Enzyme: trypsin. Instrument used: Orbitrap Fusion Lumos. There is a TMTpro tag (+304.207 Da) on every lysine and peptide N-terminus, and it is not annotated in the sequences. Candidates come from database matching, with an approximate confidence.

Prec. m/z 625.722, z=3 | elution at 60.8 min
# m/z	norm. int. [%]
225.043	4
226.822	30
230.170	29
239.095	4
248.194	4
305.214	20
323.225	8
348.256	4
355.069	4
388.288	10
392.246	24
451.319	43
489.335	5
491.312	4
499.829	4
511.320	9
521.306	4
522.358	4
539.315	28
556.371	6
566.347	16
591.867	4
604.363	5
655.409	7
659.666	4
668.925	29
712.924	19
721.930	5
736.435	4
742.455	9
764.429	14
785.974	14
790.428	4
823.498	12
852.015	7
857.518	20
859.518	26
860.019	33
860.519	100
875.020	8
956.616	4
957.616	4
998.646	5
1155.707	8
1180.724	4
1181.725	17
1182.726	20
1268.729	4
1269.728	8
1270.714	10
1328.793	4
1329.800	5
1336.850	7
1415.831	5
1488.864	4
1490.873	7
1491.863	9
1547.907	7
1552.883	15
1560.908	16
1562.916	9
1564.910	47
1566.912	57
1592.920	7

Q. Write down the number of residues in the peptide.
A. It has 8 residues.

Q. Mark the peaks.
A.
451.32,y1
566.35,y2
998.65,y3
499.83,y3++
556.37,y4++
1336.85,y6
668.93,y6++
742.46,y7++
392.25,b1
539.32,b2
764.43,b4
655.41,b6++
712.92,b7++
491.31,y3-NH3++
521.31,b2-H2O
511.32,a2
736.44,a4
305.21,tag ion

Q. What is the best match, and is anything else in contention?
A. SFPQLKDK
Confidence: 0.99
Also possible: none

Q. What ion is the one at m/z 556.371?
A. m/z 556.371 is labelled y4++, which refers to the last 4 residues (LKDK), charge 2+.

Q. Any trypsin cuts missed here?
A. Cleavage did not occur after K6; the total is 1.

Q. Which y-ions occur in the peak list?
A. y1, y2, y3, y4, y6 and y7.

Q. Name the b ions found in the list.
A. b1, b2, b4, b6 and b7.